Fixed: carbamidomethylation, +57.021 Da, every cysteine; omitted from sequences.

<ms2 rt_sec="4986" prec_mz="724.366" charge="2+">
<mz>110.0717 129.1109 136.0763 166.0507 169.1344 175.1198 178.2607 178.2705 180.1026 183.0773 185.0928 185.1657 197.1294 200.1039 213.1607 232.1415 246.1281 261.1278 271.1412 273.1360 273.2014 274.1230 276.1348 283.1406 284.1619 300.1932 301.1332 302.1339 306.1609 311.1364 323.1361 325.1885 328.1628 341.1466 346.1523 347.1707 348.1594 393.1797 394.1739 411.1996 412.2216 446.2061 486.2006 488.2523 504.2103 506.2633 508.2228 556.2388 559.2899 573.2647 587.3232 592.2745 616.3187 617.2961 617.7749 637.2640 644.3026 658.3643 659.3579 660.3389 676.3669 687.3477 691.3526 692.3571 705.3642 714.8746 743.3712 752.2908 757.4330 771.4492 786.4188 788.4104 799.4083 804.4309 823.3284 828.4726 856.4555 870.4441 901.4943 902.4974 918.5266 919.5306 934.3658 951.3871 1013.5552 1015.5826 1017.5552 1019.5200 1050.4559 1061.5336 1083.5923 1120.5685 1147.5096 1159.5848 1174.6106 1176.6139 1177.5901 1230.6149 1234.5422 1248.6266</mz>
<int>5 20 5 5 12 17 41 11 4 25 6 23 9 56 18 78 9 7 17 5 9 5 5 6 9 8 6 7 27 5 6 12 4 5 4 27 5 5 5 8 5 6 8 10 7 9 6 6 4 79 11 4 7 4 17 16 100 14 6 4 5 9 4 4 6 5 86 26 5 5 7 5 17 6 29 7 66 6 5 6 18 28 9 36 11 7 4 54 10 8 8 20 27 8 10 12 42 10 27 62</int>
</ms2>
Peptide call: AQAGTYLVAPEN[+0.9840]GR - 99%
Molecular formula: C62H98N18O22 | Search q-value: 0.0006 | From protein: Metalloprotease inhibitor (Transcriptional regulator) protein (RHE_CH01654, Q2K9N4) | Position in protein: 33-46 | Species: Rhizobium etli
Fragment assignments:
644.3026	y6
743.3712	y7
573.2647	y5
232.1415	y2
856.4555	y8
1248.6266	y12
200.1039	b2
1019.5200	y9
1177.5901	y11
347.1707	y3
183.0773	b2-NH3
185.1657	internal LV-CO
1120.5685	y10
213.1607	internal LV
175.1198	y1
271.1412	b3
1230.6149	y12-H2O
687.3477	b7-H2O
411.1996	b5-H2O
1159.5848	y11-H2O
786.4188	b8-H2O
556.2388	y5-NH3
804.4309	b8
705.3642	b7
136.0763	Imm-Y
311.1364	b4-NH3
393.1797	internal AGTY
592.2745	b6
328.1628	b4

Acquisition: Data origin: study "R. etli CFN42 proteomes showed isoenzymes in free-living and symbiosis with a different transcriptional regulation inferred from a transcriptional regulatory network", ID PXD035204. Sample source (organism): Rhizobium etli CFN 42. The sample: strain: CFN42; material: bacteroids from root nodules; setting: symbiosis with Phaseolus vulgaris; time: 18 days post-inoculation. Proteolysis was carried out with trypsin. Note that the data were acquired on LTQ with HCD fragmentation.